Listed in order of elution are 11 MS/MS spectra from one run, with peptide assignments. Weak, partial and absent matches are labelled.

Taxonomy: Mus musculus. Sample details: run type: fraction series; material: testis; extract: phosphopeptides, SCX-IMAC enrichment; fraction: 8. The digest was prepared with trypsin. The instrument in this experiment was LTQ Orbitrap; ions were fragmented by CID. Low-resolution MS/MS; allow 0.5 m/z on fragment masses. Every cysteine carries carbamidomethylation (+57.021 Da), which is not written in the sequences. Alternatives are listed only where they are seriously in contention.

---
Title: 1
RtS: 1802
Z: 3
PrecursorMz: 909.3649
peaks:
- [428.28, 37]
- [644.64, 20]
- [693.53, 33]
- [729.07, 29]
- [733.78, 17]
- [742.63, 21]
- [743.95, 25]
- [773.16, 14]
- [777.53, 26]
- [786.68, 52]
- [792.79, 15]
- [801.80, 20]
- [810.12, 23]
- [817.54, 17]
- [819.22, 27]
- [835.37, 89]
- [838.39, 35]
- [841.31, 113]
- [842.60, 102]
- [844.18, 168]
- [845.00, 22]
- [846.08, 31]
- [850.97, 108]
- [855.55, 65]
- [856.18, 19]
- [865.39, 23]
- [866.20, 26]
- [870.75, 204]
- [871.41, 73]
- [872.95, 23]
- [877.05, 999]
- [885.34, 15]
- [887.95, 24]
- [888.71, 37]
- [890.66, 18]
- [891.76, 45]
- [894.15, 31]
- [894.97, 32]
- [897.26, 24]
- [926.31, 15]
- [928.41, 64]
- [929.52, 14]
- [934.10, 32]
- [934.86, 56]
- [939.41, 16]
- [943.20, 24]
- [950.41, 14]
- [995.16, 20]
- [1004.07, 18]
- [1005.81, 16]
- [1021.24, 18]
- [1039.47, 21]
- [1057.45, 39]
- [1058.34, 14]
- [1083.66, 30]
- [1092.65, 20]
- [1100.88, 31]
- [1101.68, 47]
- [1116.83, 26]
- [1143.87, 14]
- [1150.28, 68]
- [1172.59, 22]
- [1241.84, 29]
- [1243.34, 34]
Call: LS[Phospho]KS[Phospho]GSEDEM[Oxidation]KDADESPGSGDAPLK (confidence 0.40); LS[Phospho]KSGS[Phospho]EDEM[Oxidation]KDADESPGSGDAPLK (confidence 0.30); LSKS[Phospho]GS[Phospho]EDEM[Oxidation]KDADESPGSGDAPLK (confidence 0.25)
Too few site-determining ions to place the modification firmly.
Protein: Calmegin (Clgn, P52194); Protein's organism: Mus musculus; Precursor neutral mass: 2725.073 Da
Peak identities (best match): 428.28 y4, 841.31 y9, 928.41 y10, 1057.45 y11, 1172.59 y12, 743.95 y15(2+), 835.37 b14(2+), 1039.47 y11-H2O, 866.20 b8-H3PO4, 850.97 b15-H3PO4(2+), 1100.88 b21-H3PO4(2+), 877.05 p-H3PO4(3+), 929.52 y10 13C, 1058.34 y11 13C

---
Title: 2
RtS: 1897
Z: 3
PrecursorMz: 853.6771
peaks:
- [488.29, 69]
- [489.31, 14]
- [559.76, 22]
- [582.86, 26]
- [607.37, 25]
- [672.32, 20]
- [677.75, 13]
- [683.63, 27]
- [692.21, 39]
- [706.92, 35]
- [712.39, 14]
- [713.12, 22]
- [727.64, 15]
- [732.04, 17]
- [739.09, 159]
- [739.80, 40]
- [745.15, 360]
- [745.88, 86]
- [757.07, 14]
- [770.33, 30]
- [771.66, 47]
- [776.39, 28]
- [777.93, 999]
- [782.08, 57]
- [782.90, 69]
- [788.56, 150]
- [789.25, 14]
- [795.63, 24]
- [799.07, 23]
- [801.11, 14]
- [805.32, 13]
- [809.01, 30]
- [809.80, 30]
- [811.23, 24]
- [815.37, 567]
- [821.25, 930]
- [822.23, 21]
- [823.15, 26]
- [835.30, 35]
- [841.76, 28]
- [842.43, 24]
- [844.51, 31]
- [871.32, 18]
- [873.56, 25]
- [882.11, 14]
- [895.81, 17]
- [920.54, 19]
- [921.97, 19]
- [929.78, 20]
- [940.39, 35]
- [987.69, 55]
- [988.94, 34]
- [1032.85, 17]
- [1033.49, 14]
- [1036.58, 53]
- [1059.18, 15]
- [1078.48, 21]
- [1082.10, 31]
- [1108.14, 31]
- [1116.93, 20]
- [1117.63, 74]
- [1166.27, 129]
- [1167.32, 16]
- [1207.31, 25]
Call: VEPAWHDQDETSS[Phospho]VKS[Phospho]DGAGGAR (confidence 0.35); VEPAWHDQDETS[Phospho]SVKS[Phospho]DGAGGAR (confidence 0.35); VEPAWHDQDET[Phospho]SSVKS[Phospho]DGAGGAR (confidence 0.25)
Too few site-determining ions to place the modification firmly.
Protein: La-related protein 1 (Larp1, Q6ZQ58); Protein's organism: Mus musculus; Precursor neutral mass: 2558.009 Da
Peak identities (best match): 488.29 y6, 770.33 y8, 582.86 y11(2+), 799.07 y15(2+), 1082.10 y19(2+), 1166.27 y21(2+), 777.93 y21(3+), 835.30 b7, 1078.48 b9, 1036.58 b17(2+), 672.32 y8-H3PO4, 987.69 b17-H3PO4(2+), 745.15 y21-H3PO4(3+) or y20(3+), 821.25 p-H3PO4(3+), 489.31 y6 13C

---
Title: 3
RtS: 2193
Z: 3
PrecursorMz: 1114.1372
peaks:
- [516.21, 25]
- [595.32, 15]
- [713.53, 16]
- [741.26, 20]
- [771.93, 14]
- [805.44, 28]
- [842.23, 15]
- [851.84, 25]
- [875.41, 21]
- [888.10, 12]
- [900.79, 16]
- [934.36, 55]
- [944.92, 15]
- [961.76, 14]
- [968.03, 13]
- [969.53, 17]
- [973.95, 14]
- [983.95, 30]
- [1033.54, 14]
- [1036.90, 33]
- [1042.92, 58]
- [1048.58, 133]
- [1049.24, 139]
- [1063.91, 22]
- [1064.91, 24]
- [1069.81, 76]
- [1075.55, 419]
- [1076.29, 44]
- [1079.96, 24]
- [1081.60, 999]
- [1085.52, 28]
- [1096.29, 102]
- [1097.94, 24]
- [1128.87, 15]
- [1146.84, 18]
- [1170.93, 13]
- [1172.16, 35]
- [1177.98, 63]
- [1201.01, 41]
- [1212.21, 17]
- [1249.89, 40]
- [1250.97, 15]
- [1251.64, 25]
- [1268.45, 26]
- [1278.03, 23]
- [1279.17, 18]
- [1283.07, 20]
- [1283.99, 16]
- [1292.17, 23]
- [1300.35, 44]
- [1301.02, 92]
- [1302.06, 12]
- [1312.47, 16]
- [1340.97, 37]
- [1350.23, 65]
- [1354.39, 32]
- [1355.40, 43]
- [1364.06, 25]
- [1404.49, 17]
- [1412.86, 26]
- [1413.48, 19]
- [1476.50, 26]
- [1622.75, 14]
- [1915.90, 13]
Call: GLNEEVVTGSGKNS[Phospho]WKS[Phospho]ETEGGESSDSQGPK (confidence 0.75); GLNEEVVTGSGKNS[Phospho]WKSET[Phospho]EGGESSDSQGPK (confidence 0.15); GLNEEVVTGS[Phospho]GKNSWKS[Phospho]ETEGGESSDSQGPK (confidence 0.05)
Too few site-determining ions to place the modification firmly.
Protein: ATP-dependent RNA helicase DDX4 (Ddx4, Q61496); Protein's organism: Mus musculus; Precursor neutral mass: 3339.390 Da
Peak identities (best match): 516.21 y5, 805.44 y8, 934.36 y9, 1048.58 y11, 851.84 y16(2+), 1085.52 y19(2+), 1177.98 y21(2+), 1350.23 y25(2+), 741.26 b7, 1201.01 y23-H3PO4(2+), 1251.64 y24-H3PO4(2+), 1097.94 b20-H3PO4(2+), 1364.06 b26-H3PO4(2+), 1081.60 p-H3PO4(3+)

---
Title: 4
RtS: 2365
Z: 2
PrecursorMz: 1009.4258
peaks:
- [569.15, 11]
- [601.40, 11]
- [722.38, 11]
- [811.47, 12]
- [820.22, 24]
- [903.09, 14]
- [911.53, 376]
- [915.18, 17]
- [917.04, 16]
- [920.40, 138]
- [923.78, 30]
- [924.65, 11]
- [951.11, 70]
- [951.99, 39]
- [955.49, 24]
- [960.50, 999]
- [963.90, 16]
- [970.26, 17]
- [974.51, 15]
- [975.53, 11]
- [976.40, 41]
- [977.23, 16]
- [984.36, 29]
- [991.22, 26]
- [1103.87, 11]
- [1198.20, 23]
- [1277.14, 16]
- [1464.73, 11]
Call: T[Phospho]VASDLQKCDS[Phospho]VEHLR (confidence 0.50); TVAS[Phospho]DLQKCDS[Phospho]VEHLR (confidence 0.40)
Too few site-determining ions to place the modification firmly.
Precursor neutral mass: 2016.837 Da
Peak identities (best match): 923.78 b8, 722.38 y6-H3PO4, 960.50 p-H3PO4(2+), 924.65 b8 13C

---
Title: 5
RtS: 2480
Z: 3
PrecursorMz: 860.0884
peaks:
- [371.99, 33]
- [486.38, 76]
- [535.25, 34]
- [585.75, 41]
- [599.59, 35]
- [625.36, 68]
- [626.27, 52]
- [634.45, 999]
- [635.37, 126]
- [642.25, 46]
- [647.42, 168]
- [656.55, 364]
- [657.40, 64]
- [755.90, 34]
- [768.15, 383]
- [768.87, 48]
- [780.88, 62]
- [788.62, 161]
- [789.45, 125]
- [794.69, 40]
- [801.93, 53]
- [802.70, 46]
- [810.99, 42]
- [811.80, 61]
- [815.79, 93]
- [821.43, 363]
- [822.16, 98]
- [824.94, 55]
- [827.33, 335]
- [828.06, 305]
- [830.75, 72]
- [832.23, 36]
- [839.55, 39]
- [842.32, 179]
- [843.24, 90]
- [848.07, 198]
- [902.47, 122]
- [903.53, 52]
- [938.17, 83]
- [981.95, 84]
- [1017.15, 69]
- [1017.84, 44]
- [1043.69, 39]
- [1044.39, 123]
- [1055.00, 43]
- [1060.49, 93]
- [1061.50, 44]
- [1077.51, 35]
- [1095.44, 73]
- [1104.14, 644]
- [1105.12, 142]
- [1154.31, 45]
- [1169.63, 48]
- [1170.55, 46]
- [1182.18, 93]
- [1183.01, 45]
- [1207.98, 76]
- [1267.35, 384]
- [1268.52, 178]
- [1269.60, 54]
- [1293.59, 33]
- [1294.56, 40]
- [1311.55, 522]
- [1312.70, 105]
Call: NTGVSSASRPSPGIPTS[Phospho]PSNLSSGLK (confidence 0.95)
Molecular formula: C104H177N32O42P; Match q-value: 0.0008; Protein: Regulation of nuclear pre-mRNA domain-containing protein 2 (Rprd2, Q6NXI6); Protein's organism: Mus musculus; Precursor neutral mass: 2577.243 Da; Residues the ladder does not order: G3-V4, R9-S11, P12-I14, P15-T16, P18-K26
Peak identities: 902.47 y9, 535.25 y10(2+), 1267.35 y12, 634.45 y12(2+), 768.15 y15(2+), 938.17 y18(2+), 981.95 y19(2+), 1017.15 y20(2+), 1060.49 y21(2+), 1104.14 y22(2+), 1182.18 y24(2+), 788.62 y24(3+), 822.16 y25(3+), 371.99 b4, 1311.55 b14, 656.55 b14(2+), 486.38 y10-H3PO4(2+), 1169.63 y12-H3PO4, 810.99 y17-H3PO4(2+), 1055.00 y22-H3PO4(2+), 842.32 b9-H2O, 1293.59 b14-H2O, 1294.56 b14-NH3, 647.42 b14-H2O(2+), 1044.39 b11 or b21(2+), 827.33 p-H3PO4(3+), 843.24 b9-H2O 13C, 903.53 y9 13C, 1268.52 y12 13C, 1312.70 b14 13C

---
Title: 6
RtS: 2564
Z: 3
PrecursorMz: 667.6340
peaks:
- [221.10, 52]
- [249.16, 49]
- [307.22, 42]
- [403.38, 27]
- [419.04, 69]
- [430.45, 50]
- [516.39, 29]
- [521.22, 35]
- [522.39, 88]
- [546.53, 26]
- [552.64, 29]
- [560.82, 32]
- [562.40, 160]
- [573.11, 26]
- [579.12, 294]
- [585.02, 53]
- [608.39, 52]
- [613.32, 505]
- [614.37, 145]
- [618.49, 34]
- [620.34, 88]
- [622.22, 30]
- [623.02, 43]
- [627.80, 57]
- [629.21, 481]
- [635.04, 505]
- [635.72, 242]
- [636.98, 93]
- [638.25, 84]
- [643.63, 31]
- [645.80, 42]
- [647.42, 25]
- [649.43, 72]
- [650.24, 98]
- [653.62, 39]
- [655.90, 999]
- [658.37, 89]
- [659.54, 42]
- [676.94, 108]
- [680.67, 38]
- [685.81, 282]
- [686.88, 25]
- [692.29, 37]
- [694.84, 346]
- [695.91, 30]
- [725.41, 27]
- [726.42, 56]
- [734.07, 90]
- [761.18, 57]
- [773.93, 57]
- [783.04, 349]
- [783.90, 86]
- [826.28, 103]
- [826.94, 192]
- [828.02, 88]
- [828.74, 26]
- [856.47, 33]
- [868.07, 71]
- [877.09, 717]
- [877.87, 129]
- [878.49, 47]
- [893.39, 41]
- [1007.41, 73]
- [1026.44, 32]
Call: TFTSPEKSPS[Phospho]PLQWCR (confidence 0.95)
Molecular formula: C85H130N23O29PS; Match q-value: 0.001; Protein: SLAIN motif-containing protein 1 (Slain1, Q68FF7); Protein's organism: Mus musculus; Precursor neutral mass: 1999.880 Da; Residues the ladder does not order: T1-F2, P5-S8, S10-P11, W14-R16
Peak identities: 521.22 y3, 649.43 y4, 1026.44 y7, 562.40 y8(2+), 783.04 y12(2+), 522.39 y12(3+), 826.28 y13(2+), 877.09 y14(2+), 249.16 b2, 878.49 b8, 620.34 b11(2+), 676.94 b12(2+), 685.81 y11-H3PO4(2+), 627.80 b12-H3PO4(2+), 221.10 a2, 734.07 y12-H3PO4(2+) or y11(2+), 635.04 p-H3PO4(3+)

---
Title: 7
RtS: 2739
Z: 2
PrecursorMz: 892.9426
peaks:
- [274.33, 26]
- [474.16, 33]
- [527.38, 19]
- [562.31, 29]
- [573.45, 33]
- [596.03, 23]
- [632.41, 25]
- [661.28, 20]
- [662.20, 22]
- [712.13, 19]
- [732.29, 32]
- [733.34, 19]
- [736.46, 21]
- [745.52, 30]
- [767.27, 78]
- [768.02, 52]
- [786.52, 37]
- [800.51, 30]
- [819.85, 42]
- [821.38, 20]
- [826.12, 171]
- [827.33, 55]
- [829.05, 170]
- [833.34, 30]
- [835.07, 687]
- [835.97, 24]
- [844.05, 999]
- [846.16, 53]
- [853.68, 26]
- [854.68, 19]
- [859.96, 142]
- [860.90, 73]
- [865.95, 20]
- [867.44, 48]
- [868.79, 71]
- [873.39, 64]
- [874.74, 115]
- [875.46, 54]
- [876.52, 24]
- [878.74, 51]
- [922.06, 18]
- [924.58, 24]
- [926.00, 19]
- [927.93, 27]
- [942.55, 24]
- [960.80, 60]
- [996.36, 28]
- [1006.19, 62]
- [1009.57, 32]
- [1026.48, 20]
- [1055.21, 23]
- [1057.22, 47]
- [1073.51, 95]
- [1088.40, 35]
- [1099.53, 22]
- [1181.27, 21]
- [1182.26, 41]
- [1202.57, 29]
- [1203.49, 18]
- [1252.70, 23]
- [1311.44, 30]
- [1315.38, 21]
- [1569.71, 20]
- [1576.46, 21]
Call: KSSS[Phospho]LESLQTAVAEVR (confidence 0.50); KSS[Phospho]SLESLQTAVAEVR (confidence 0.40)
Too few site-determining ions to place the modification firmly.
Protein: Partitioning defective 3 homolog B (Pard3b, Q9CSB4); Protein's organism: Mus musculus; Precursor neutral mass: 1783.871 Da
Peak identities (best match): 474.16 y4, 573.45 y5, 745.52 y7, 873.39 y8, 1073.51 y10, 1202.57 y11, 1569.71 y14, 829.05 y15(2+), 712.13 b6, 1311.44 b12, 736.46 y14-H3PO4(2+), 942.55 b9-H3PO4, 844.05 p-H3PO4(2+), 1203.49 y11 13C

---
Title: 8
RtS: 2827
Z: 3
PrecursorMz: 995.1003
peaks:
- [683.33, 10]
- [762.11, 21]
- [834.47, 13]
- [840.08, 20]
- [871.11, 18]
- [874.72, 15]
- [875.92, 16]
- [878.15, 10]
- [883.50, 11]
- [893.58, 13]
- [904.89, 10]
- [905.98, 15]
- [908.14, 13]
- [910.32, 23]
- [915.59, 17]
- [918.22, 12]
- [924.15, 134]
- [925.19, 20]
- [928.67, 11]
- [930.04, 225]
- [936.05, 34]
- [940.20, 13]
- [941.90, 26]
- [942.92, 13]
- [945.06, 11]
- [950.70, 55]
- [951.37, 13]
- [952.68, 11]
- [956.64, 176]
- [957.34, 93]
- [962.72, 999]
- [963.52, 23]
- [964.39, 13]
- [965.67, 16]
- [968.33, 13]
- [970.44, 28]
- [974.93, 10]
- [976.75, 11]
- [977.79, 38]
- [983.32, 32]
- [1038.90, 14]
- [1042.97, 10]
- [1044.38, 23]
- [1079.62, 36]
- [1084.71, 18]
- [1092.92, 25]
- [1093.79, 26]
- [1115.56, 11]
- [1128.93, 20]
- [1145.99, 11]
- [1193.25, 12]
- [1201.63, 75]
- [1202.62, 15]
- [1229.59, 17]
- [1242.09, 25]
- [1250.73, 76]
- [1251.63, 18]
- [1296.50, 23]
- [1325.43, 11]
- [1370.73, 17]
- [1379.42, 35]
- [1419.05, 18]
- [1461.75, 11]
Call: TGTGS[Phospho]PFAGNS[Phospho]PAREGEQDAGSLKDVFK (confidence 0.70); T[Phospho]GTGSPFAGNS[Phospho]PAREGEQDAGSLKDVFK (confidence 0.15); TGT[Phospho]GSPFAGNS[Phospho]PAREGEQDAGSLKDVFK (confidence 0.10)
Too few site-determining ions to place the modification firmly.
Protein: Zinc finger CCCH domain-containing protein 4 (Zc3h4, Q6ZPZ3); Protein's organism: Mus musculus; Precursor neutral mass: 2982.279 Da
Peak identities (best match): 762.11 y14(2+), 924.15 y17(2+), 1092.92 y20(2+), 1250.73 y23(2+), 970.44 b10, 1201.63 y23-H3PO4(2+), 962.72 p-H3PO4(3+)

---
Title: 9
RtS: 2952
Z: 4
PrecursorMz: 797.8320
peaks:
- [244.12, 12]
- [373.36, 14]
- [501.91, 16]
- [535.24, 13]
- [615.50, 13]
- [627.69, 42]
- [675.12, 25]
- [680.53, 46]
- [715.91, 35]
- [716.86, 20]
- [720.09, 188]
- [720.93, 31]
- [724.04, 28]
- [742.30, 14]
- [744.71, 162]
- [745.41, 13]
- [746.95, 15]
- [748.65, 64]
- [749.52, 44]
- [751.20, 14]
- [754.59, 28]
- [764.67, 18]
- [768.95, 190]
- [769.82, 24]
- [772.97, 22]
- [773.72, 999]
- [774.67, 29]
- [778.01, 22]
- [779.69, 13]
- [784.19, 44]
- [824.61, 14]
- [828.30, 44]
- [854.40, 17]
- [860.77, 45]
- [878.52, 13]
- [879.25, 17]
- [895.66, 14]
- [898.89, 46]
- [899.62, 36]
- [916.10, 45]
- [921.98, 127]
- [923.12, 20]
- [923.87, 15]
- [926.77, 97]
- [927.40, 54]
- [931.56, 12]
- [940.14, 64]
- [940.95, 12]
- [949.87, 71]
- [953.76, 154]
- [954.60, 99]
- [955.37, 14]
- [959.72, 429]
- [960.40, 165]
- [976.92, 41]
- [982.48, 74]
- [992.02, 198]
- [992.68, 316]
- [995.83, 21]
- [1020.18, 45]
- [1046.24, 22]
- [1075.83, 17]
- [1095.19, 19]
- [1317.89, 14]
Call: TLLS[Phospho]DTET[Phospho]ECGCDDSKTDISWLKEPK (confidence 0.20); T[Phospho]LLSDTET[Phospho]ECGCDDSKTDISWLKEPK (confidence 0.15); T[Phospho]LLS[Phospho]DTETECGCDDSKTDISWLKEPK (confidence 0.10); TLLS[Phospho]DTETECGCDDSKTDIS[Phospho]WLKEPK (confidence 0.05); anything else (confidence 0.50)
Too few site-determining ions to place the modification firmly.
Precursor neutral mass: 3187.299 Da
Peak identities (best match): 940.14 y16(2+), 1020.18 y17(2+), 680.53 y17(3+), 898.89 y22(3+), 992.02 y24(3+), 921.98 y23-H3PO4(3+), 959.72 y24-H3PO4(3+), 772.97 b13-H3PO4(2+), 1046.24 b18-H3PO4(2+), 949.87 b24-H3PO4(3+), 773.72 p-H3PO4(4+)

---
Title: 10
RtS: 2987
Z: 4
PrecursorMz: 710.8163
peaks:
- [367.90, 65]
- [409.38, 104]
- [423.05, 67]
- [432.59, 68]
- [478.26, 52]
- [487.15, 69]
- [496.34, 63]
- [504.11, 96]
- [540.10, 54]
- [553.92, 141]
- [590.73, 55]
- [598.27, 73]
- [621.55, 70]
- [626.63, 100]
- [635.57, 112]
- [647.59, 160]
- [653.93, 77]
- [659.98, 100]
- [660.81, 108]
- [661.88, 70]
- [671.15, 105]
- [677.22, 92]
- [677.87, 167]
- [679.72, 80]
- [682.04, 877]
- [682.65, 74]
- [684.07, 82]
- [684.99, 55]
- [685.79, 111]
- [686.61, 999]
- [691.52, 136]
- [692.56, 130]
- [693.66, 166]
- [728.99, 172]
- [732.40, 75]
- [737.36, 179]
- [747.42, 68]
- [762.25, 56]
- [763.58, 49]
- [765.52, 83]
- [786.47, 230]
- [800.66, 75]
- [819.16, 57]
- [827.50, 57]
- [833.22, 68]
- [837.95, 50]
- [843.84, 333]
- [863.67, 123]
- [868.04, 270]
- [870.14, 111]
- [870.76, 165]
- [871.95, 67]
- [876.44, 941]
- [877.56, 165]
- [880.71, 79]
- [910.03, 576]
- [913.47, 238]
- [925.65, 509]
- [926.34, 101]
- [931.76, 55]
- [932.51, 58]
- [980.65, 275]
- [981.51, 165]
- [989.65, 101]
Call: ITERDFTQDYDYITKS[Phospho]LS[Phospho]PYPK (confidence 0.70); ITERDFTQDYDYIT[Phospho]KSLS[Phospho]PYPK (confidence 0.15); anything else (confidence 0.15)
Too few site-determining ions to place the modification firmly.
Protein: Synaptonemal complex protein 2 (Sycp2, Q9CUU3); Protein's organism: Mus musculus; Precursor neutral mass: 2839.236 Da
Peak identities (best match): 504.11 y4, 671.15 y5, 647.59 y10(2+), 728.99 y11(2+), 786.47 y12(2+), 868.04 y13(2+), 925.65 y14(2+), 989.65 y15(2+), 910.03 y21(3+), 762.25 b6, 496.34 b8(2+), 553.92 b9(2+), 635.57 b10(2+), 819.16 y13-H3PO4(2+), 765.52 b12-H2O(2+), 876.44 y20(3+) or y14-H3PO4(2+), 686.61 p-H3PO4(4+)

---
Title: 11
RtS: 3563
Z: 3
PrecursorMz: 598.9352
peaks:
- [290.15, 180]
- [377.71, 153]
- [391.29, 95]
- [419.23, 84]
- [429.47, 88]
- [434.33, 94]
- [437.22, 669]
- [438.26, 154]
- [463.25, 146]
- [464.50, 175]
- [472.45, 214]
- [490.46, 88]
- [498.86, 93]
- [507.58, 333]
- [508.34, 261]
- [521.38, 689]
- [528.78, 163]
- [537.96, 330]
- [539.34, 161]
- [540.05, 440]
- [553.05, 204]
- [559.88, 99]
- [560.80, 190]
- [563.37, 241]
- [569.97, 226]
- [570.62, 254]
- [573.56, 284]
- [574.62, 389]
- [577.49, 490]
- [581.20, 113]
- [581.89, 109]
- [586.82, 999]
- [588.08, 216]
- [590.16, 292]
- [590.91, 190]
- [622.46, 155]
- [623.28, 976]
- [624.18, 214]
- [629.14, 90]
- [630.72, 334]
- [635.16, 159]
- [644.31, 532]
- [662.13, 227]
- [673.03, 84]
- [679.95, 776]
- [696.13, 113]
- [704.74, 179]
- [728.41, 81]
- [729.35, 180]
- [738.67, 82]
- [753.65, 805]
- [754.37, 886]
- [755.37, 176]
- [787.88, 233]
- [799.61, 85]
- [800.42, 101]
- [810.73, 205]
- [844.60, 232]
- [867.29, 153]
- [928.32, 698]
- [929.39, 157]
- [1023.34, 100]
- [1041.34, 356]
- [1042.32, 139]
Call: RSS[Phospho]VFAAEIMDAFDR (confidence 0.50); RS[Phospho]SVFAAEIMDAFDR (confidence 0.45)
Too few site-determining ions to place the modification firmly.
Protein: Bcl-2-related ovarian killer protein (Bok, O35425); Protein's organism: Mus musculus; Precursor neutral mass: 1793.784 Da
Peak identities (best match): 290.15 y2, 437.22 y3, 623.28 y5, 754.37 y6, 867.29 y7, 434.33 y7(2+), 498.86 y8(2+), 569.97 y10(2+), 728.41 b6, 928.32 b8, 1041.34 b9, 521.38 b9(2+), 586.82 b10(2+), 644.31 b11(2+), 679.95 b12(2+), 753.65 b13(2+), 419.23 y3-H2O, 472.45 b9-H3PO4(2+), 537.96 b10-H3PO4(2+), 630.72 b12-H3PO4(2+), 438.26 y3 13C, 624.18 y5 13C, 755.37 y6 13C, 929.39 b8 13C, 1042.32 b9 13C